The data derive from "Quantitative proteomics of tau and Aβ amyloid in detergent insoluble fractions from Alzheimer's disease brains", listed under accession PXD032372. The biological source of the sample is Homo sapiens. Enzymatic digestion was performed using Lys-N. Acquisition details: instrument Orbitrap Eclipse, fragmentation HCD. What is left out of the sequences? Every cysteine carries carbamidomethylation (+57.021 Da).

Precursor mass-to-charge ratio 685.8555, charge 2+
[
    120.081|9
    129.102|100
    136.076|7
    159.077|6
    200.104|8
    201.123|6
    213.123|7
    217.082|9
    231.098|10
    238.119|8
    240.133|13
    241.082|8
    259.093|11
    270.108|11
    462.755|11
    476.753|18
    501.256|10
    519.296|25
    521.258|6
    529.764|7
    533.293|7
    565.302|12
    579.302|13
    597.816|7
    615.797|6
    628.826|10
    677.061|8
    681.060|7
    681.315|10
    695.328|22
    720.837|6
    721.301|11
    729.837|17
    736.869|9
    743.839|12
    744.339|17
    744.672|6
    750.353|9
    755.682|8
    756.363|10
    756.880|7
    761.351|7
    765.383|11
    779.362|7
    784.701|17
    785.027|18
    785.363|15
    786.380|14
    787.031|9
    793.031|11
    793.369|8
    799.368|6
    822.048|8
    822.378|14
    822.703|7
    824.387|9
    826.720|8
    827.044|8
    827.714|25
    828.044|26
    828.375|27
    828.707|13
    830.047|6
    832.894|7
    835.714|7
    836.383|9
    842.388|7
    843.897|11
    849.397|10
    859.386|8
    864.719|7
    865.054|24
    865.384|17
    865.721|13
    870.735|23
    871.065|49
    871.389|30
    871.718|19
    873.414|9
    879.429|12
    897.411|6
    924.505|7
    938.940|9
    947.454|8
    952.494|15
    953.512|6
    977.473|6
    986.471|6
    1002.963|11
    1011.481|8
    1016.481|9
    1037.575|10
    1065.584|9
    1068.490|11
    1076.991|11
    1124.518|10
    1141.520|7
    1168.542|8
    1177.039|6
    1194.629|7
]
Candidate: KLNRYNYIEGT (0.90)
Chemical formula: C61H95N17O19; Theoretical neutral mass: 1369.6990 Da; Explained intensity: 8%; Backbone bonds with an ion: 4 of 10; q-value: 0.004; Protein's organism: Homo sapiens; Measured neutral mass: 1369.696 Da; Order taken from the database: K1-R4, Y5-Y7, G10-T11
Labelled peaks: b(7) 2+ at 476.753 | b(7) at 952.494 | b(8) at 1065.584 | y(7) at 859.386 | immonium Y at 136.076 | b(8) 2+ at 533.293 | a(7) at 924.505 | b(9) 2+ at 597.816 | b(9) at 1194.629 | y(2)-H2O at 159.077